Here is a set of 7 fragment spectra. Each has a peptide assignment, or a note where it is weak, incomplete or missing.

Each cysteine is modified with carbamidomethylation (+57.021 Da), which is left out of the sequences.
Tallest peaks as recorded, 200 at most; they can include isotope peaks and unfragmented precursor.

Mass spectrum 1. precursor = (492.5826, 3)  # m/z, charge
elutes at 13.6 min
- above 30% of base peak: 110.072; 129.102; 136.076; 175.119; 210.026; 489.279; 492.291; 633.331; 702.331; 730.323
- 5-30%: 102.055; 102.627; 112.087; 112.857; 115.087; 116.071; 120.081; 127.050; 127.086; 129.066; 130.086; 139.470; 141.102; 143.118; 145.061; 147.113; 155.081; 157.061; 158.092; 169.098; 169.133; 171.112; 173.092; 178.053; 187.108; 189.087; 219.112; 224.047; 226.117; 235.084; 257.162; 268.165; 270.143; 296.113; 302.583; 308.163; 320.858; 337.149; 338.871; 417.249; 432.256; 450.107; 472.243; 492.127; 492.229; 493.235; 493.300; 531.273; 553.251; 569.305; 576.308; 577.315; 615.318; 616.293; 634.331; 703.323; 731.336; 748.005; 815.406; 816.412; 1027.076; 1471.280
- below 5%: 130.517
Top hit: unidentified

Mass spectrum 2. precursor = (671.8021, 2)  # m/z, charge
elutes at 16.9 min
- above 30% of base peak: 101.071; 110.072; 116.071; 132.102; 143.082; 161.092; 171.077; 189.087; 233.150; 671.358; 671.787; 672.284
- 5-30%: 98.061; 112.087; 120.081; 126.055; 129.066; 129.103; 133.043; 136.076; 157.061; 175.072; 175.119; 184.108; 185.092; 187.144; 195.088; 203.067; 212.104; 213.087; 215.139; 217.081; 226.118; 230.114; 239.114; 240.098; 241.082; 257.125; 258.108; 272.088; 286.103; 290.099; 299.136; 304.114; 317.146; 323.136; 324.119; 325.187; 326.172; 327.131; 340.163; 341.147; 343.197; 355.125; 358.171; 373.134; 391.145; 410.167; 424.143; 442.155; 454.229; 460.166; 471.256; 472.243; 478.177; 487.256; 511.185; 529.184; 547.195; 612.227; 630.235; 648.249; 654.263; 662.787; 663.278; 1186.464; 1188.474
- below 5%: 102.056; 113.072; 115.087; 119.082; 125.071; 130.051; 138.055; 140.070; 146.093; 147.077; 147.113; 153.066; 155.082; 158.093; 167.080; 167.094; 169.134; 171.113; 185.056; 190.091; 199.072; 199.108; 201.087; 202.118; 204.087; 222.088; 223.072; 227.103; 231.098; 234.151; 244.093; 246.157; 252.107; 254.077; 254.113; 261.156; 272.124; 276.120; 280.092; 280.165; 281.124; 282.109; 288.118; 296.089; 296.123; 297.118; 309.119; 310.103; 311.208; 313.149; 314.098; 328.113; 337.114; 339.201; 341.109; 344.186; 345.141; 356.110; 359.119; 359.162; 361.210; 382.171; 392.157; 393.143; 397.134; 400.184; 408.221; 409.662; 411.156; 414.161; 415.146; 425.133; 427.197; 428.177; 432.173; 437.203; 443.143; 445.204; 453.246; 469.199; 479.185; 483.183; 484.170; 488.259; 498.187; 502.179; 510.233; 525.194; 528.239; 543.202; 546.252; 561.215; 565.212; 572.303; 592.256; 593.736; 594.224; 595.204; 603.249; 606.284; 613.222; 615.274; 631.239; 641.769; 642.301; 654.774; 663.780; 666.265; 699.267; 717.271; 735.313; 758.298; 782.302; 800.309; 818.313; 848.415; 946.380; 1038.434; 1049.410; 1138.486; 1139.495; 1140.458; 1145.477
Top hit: STSDSSTSTQQTL
P(correct): 90%
Theoretical neutral mass: 1341.5896 Da | Share of listed intensity explained: 31%
Matched peaks:
| m/z | ion |
|---|---|
| 132.102 | y1 |
| 233.150 | y2 |
| 361.210 | y3 |
| 189.087 | b2 |
| 276.120 | b3 |
| 391.145 | b4 |
| 478.177 | b5 |
| 565.212 | b6 |
| 215.139 | y2-H2O |
| 343.197 | y3-H2O |
| 344.186 | y3-NH3 |
| 471.256 | y4-H2O |
| 472.243 | y4-NH3 |
| 572.303 | y5-H2O |
| 171.077 | b2-H2O |
| 258.108 | b3-H2O |
| 373.134 | b4-H2O |
| 460.166 | b5-H2O |
| 547.195 | b6-H2O |
| 648.249 | b7-H2O |
| 161.092 | a2 |
| 272.088 | int. SDS-H2O |
| 286.103 | int. TSD-H2O |
| 290.099 | int. SDS |
| 299.136 | int. STQ-H2O |
| 304.114 | int. TSD |
| 317.146 | int. STQ |
| 340.163 | int. TQQ-H2O |
| 358.171 | int. TQQ |
| 445.204 | int. STQQ |
| 101.071 | immonium Q |
| 190.091 | b2 isotope |
| 234.151 | y2 isotope |

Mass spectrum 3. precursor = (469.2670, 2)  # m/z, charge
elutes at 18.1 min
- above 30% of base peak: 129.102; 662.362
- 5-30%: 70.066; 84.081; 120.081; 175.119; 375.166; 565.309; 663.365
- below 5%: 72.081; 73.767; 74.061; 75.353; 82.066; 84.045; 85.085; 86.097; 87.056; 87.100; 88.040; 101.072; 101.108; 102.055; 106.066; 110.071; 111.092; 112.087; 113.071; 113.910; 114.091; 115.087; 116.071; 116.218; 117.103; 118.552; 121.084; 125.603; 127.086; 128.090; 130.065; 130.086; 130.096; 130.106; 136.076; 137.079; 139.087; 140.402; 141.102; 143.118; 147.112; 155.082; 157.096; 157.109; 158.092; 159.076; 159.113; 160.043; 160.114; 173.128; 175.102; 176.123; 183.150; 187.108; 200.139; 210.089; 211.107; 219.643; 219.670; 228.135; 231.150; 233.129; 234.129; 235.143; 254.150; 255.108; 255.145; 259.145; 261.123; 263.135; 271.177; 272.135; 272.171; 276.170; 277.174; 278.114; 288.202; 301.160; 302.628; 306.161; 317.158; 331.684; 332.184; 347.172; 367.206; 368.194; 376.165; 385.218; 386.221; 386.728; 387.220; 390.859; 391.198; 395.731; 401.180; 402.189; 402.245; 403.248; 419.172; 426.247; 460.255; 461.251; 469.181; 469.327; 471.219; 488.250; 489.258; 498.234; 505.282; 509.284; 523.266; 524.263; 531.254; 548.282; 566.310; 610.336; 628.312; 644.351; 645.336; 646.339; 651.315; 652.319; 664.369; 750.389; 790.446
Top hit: FKPYNLR
P(correct): 95%
Theoretical neutral mass: 936.5181 Da | Share of listed intensity explained: 53%
Matched peaks:
| m/z | ion |
|---|---|
| 175.119 | y1 |
| 288.202 | y2 |
| 402.245 | y3 |
| 565.309 | y4 |
| 662.362 | y5 |
| 331.684 | y5++ |
| 395.731 | y6++ |
| 276.170 | b2 |
| 157.109 | y1-H2O |
| 158.092 | y1-NH3 |
| 271.177 | y2-NH3 |
| 385.218 | y3-NH3 |
| 548.282 | y4-NH3 |
| 645.336 | y5-NH3 |
| 259.145 | b2-NH3 |
| 317.158 | b5-NH3++ |
| 200.139 | int. NL-CO |
| 228.135 | int. NL |
| 233.129 | int. PY-CO |
| 261.123 | int. PY |
| 278.114 | int. YN |
| 375.166 | int. PYN |
| 391.198 | int. YNL |
| 488.250 | int. PYNL |
| 70.066 | immonium P |
| 84.081 | immonium K-NH3 |
| 86.097 | immonium L/I |
| 87.056 | immonium N |
| 101.108 | immonium K |
| 112.087 | immonium R-NH3 |
| 120.081 | immonium F |
| 136.076 | immonium Y |
| 85.085 | immonium K-NH3 isotope |
| 87.100 | immonium L/I isotope |
| 121.084 | immonium F isotope |
| 137.079 | immonium Y isotope |
| 176.123 | y1 isotope |
| 234.129 | int. PY-CO isotope |
| 277.174 | b2 isotope |
| 332.184 | y5++ isotope |
| 386.221 | y3-NH3 isotope |
| 403.248 | y3 isotope |
| 489.258 | int. PYNL isotope |
| 566.310 | y4 isotope |
| 646.339 | y5-NH3 isotope |
| 663.365 | y5 isotope |
| 664.369 | y5 2nd isotope |

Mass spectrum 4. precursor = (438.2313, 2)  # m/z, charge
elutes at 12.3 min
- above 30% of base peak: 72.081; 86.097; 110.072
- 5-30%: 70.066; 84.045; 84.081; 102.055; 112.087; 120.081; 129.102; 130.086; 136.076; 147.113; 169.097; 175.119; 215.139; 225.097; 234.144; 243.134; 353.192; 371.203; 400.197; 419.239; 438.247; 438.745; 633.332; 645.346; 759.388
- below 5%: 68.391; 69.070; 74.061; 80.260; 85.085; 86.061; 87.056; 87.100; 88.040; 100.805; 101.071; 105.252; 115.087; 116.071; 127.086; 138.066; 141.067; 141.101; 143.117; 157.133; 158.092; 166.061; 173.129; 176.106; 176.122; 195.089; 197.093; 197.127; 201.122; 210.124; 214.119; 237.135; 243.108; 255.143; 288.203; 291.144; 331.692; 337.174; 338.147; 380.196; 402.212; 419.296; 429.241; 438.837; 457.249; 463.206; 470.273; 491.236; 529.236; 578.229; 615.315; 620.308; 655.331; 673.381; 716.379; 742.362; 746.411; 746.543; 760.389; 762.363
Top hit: IEYVHSK
P(correct): 85%
Theoretical neutral mass: 874.4549 Da | Share of listed intensity explained: 56%
Matched peaks:
| m/z | ion |
|---|---|
| 147.113 | y1 |
| 234.144 | y2 |
| 371.203 | y3 |
| 470.273 | y4 |
| 633.332 | y5 |
| 243.134 | b2 |
| 129.102 | y1-H2O |
| 130.086 | y1-NH3 |
| 353.192 | y3-H2O |
| 215.139 | a2 |
| 225.097 | int. HS |
| 237.135 | int. VH |
| 400.197 | int. YVH |
| 529.236 | int. EYVH |
| 72.081 | immonium V |
| 84.045 | immonium E-H2O |
| 84.081 | immonium K-NH3 |
| 86.097 | immonium L/I |
| 102.055 | immonium E |
| 110.072 | immonium H |
| 136.076 | immonium Y |
| 85.085 | immonium K-NH3 isotope |
| 87.100 | immonium L/I isotope |

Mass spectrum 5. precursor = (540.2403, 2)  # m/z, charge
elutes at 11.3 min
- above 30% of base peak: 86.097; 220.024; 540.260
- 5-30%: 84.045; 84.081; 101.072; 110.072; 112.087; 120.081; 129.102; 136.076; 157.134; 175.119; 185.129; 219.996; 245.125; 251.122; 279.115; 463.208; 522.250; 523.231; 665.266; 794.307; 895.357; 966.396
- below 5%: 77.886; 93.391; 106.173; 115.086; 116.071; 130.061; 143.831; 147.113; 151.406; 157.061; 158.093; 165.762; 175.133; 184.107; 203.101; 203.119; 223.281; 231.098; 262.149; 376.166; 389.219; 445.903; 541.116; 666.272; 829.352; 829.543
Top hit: LATESDCQR
P(correct): 90%
Theoretical neutral mass: 1078.4713 Da | Share of listed intensity explained: 34%
Matched peaks:
| m/z | ion |
|---|---|
| 175.119 | y1 |
| 463.208 | y3 |
| 665.266 | y5 |
| 794.307 | y6 |
| 895.357 | y7 |
| 966.396 | y8 |
| 185.129 | b2 |
| 158.093 | y1-NH3 |
| 157.134 | a2 |
| 84.045 | immonium E-H2O |
| 86.097 | immonium L/I |
| 101.072 | immonium Q |
| 112.087 | immonium R-NH3 |
| 666.272 | y5 isotope |

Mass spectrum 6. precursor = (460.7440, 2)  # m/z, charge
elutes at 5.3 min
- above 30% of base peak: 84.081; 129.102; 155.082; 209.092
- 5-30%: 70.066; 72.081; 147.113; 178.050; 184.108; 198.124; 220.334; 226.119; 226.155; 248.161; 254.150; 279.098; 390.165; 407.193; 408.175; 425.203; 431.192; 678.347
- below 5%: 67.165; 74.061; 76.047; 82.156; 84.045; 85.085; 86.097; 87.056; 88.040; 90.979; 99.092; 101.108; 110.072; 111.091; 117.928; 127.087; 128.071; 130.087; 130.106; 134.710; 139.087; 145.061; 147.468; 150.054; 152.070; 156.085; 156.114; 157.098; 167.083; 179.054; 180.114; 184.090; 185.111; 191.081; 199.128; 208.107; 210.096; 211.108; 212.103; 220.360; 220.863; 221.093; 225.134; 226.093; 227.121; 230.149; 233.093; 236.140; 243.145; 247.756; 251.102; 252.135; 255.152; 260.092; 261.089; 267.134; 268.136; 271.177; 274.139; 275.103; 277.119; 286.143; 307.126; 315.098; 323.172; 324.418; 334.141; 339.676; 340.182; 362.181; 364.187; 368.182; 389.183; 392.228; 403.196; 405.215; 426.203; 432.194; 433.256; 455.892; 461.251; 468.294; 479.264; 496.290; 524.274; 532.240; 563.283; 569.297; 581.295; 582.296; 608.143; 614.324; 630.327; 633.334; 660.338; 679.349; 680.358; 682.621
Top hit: unassigned

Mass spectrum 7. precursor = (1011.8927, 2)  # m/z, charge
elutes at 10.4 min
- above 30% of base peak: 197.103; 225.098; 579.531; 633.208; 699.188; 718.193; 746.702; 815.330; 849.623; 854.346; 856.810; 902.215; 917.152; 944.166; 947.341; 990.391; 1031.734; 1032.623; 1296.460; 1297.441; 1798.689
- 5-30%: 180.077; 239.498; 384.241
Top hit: unknown

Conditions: Biological source: Plasmodium falciparum 3D7. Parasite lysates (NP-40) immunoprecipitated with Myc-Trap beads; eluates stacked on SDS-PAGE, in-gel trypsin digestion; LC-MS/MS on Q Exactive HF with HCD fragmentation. Experimental condition: treatment: Myc-Trap immunoprecipitation; extract: anti-Myc immunoprecipitate eluate. The digesting enzyme was trypsin. Which instrument and fragmentation? Q Exactive HF and HCD.